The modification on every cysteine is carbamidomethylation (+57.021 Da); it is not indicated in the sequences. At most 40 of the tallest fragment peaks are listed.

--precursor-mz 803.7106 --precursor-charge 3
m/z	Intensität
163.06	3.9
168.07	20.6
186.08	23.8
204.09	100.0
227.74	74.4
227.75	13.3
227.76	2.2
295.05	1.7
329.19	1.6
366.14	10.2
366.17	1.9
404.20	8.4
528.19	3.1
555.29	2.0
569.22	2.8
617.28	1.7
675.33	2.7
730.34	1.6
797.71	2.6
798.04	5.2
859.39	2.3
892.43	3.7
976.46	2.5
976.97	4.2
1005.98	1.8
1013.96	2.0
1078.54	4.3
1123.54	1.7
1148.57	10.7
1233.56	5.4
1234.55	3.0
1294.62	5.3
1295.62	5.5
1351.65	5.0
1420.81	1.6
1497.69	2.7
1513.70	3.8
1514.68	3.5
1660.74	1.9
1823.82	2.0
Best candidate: QEEAPAPTQEDTGATEAKPEPGR (toss-up)
Observed mass: 2408.110 Da
Peak identities: 329.19 y3; 555.29 y5; 797.71 p-H2O³⁺; 798.04 p-NH3³⁺; 892.43 y17²⁺; 976.46 b19²⁺; 976.97 b19²⁺ M+1

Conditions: The proteins were cleaved with trypsin. The experiment used HCD for fragmentation.